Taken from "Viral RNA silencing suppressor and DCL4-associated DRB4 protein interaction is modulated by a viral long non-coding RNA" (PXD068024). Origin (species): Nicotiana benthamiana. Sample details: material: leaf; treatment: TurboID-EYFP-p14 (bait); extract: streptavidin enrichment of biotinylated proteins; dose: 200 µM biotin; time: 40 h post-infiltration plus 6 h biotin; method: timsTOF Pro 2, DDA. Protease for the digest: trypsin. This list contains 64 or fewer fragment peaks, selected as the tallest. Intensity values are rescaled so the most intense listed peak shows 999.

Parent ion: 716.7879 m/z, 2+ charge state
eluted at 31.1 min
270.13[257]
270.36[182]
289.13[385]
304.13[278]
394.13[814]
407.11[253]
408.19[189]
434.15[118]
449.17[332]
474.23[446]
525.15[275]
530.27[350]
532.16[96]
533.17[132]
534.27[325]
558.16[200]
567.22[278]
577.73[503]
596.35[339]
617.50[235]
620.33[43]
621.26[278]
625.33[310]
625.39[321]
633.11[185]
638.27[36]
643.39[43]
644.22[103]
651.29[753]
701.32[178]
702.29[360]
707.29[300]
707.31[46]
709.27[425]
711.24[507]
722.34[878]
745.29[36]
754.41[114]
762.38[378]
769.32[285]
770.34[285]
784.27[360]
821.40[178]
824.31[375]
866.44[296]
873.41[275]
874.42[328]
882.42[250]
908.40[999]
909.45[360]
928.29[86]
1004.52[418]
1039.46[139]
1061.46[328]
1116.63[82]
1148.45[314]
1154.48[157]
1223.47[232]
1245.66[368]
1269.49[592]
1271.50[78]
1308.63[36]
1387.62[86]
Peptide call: YDDMWAGWC(cam)TK (99%)
Chemical formula: C64H85N15O19S2
Error: +1.7 ppm
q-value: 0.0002
Neutral mass: 1431.561 Da
Order not fixed by the main ion series: G7-W8, C9-K11
Peaks accounted for: y3 at 408.19 | y5 at 651.29 | y6 at 722.34 | y7 at 908.40 | y8 at 1039.46 | y9 at 1154.48 | y9++ at 577.73 | y10 at 1269.49 | b3 at 394.13 | b5 at 711.24